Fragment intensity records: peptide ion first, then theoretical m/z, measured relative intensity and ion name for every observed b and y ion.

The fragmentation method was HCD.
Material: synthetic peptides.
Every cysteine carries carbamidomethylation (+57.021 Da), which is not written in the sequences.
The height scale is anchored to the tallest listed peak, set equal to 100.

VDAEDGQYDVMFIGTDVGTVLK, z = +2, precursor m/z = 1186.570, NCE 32
> 889.499 [100%] = y9
> 1280.692 [50%] = y12
> 1149.651 [48%] = y11
> 1002.583 [44%] = y10
> 616.403 [35%] = y6
> 517.334 [34%] = y5
> 215.103 [24%] = b2
> 1657.851 [24%] = y15
> 1494.787 [22%] = y14
> 286.140 [20%] = b3
> 715.289 [19%] = b7
> 1379.760 [18%] = y13
> 260.197 [17%] = y2
> 530.209 [16%] = b5
> 993.380 [15%] = b9
> 415.182 [11%] = b4
> 731.430 [11%] = y7
> 147.113 [11%] = y1
> 832.477 [10%] = y8
> 359.265 [8%] = y3
> 1092.448 [8%] = b10
> 878.353 [7%] = b8

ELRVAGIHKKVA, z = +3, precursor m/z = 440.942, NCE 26
> 739.446 [100%] = b7
> 291.690 [93%] = y5^2
> 626.362 [89%] = b6
> 566.851 [81%] = b10^2
> 616.385 [61%] = b11^2
> 445.313 [56%] = y4
> 502.804 [55%] = b9^2
> 582.372 [44%] = y5
> 412.261 [28%] = y8^2
> 438.756 [24%] = b8^2
> 189.123 [16%] = y2
> 317.218 [13%] = y3
> 876.505 [10%] = b8
> 569.341 [8%] = b5
> 376.742 [7%] = y7^2
> 752.478 [7%] = y7
> 348.232 [6%] = y6^2

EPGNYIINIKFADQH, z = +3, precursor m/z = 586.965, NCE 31
> 156.077 [100%] = y1
> 543.291 [83%] = y9^2
> 599.833 [47%] = y10^2
> 617.268 [37%] = y5
> 681.364 [35%] = y11^2
> 486.749 [34%] = y8^2
> 745.363 [30%] = y6
> 972.490 [17%] = y8
> 284.135 [16%] = y2
> 470.199 [13%] = y4
> 1085.574 [12%] = y9
> 766.896 [12%] = y13^2
> 858.447 [10%] = y7
> 373.185 [10%] = y6^2
> 429.727 [6%] = y7^2
> 738.380 [4%] = b13^2
> 738.386 [4%] = y12^2
> 227.103 [2%] = b2

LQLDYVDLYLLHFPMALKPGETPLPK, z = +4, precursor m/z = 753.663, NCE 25
> 242.150 [100%] = b2
> 924.168 [39%] = y24^3
> 355.234 [12%] = b3
> 886.473 [12%] = y23^3
> 838.467 [10%] = y8
> 244.166 [9%] = y2
> 419.737 [8%] = y8^2
> 848.131 [5%] = y22^3
> 793.776 [5%] = y21^3
> 760.754 [5%] = y20^3
> 831.955 [4%] = y15^2
> 470.261 [4%] = b4
> 689.892 [4%] = y13^2
> 763.426 [3%] = y14^2
> 725.395 [3%] = b18^3
> 722.411 [2%] = y19^3
> 483.785 [2%] = y9^2
> 888.497 [2%] = y16^2
> 945.039 [2%] = y17^2
> 554.973 [2%] = y15^3
> 1026.571 [1%] = y18^2
> 633.324 [1%] = b5
> 684.717 [1%] = y18^3
> 454.302 [1%] = y4
> 630.362 [1%] = y17^3
> 1140.627 [1%] = y20^2
> 732.393 [1%] = b6
> 847.420 [1%] = b7
> 592.667 [1%] = y16^3
> 1083.113 [1%] = y19^2
> 743.901 [1%] = b12^2
> 966.562 [1%] = y9
> 741.414 [1%] = y7
> 967.000 [1%] = b16^2
> 540.327 [1%] = y10^2
> 960.504 [1%] = b8
> 817.435 [1%] = b13^2
> 575.845 [1%] = y11^2
> 1023.542 [1%] = b17^2
> 147.113 [1%] = y1
> 1123.567 [1%] = b9
> 1190.161 [1%] = y21^2
> 684.393 [1%] = y6
> 641.365 [1%] = y12^2
> 1079.646 [1%] = y10
> 509.286 [1%] = y14^3